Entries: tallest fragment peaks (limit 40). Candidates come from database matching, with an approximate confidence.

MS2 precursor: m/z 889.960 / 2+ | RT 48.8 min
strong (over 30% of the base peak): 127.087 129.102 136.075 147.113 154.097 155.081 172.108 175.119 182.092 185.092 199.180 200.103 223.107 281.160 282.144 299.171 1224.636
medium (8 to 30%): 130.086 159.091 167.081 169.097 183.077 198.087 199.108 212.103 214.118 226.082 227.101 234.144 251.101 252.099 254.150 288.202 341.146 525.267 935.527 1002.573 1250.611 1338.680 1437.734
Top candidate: not identified
Precursor neutral mass: 1777.905 Da

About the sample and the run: Enzyme used for proteolysis: trypsin. How were the ions fragmented? By HCD.